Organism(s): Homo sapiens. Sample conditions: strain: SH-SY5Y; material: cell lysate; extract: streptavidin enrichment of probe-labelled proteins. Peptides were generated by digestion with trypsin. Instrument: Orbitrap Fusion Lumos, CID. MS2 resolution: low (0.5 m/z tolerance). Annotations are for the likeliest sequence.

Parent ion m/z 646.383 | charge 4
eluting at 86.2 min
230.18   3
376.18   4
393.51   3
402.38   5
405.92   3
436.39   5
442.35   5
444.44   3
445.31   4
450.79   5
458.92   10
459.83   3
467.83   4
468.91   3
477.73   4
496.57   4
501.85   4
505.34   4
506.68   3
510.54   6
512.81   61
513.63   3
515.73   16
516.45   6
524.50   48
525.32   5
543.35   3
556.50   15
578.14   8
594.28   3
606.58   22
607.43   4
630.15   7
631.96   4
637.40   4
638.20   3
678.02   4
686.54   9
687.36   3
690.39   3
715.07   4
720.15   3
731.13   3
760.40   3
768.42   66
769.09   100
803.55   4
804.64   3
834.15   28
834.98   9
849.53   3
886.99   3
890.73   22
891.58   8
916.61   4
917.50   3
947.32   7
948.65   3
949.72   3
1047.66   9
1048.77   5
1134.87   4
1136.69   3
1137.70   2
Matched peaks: 376.18: y1 +K[TMT6plex], 606.58: y7²⁺, 720.15: y9²⁺ +NI, 768.42: y10²⁺ +P, 512.81: y10³⁺, 834.15: y11²⁺ +M, 556.50: y11³⁺, 890.73: y12²⁺ +L, 505.34: b2 +FK[TMT6plex], 690.39: b4 +GQ, 803.55: b5 +I, 458.92: b6²⁺ +L, 1047.66: b7 +M, 524.50: b7²⁺, 686.54: b10²⁺ +PNI, 715.07: b11²⁺ +G, 1136.69: y6-H2O, 1048.77: b7 iso1
Rank 1: FK[TMT6plex]GQILMPNIGYGSNK[TMT6plex]K[TMT6plex]
How sure: firm
Elemental formula: C110[13C]12H199N26[15N]3O29S; Matched intensity: 52%; Bonds covered: 9 of 16; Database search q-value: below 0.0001; From protein: Large ribosomal subunit protein eL32 (RPL32, P62910); Precursor neutral mass: 2581.503 Da; Residues the ladder does not order: F1-K2, G3-Q4, N9-I10, Y12-K16